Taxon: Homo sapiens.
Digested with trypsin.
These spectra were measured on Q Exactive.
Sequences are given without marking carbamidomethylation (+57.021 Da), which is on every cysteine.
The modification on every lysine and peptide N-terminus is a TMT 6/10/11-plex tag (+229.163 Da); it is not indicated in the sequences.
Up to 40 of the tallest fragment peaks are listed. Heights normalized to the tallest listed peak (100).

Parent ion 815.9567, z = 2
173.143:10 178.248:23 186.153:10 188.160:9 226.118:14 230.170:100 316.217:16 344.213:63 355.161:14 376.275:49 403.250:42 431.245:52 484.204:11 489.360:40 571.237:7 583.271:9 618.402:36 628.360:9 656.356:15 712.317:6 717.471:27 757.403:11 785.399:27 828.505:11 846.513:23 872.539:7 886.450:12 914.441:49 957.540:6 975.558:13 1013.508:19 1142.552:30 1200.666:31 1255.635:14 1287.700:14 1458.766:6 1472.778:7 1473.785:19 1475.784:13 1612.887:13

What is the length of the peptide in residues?
Length: 10 residues.

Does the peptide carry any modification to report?
Modifications to report: none.

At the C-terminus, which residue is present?
Lysine (K).

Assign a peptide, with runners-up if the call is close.
NSPQEEVELK
P(correct): 0.99

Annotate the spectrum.
tag ion = 230.170 | b1 = 344.213 | b2 = 431.245 | b6 = 914.441 | y1 = 376.275 | a2 = 403.250 | y2 = 489.360 | y3 = 618.402 | y8 = 1200.666 | b8 = 1142.552 | y4 = 717.471 | b5 = 785.399 | y5 = 846.513 | b7 = 1013.508 | a1 = 316.217 | b4 = 656.356 | PQE internal = 355.161 | y9 = 1287.700 | b9 = 1255.635 | PQ internal = 226.118 | y6 = 975.558 | a6 = 886.450 | PQEE internal = 484.204 | y5-18 = 828.505 | a5 = 757.403 | PQEEV internal = 583.271 | a4 = 628.360 | y6-18 = 957.540 | PQEEVE internal = 712.317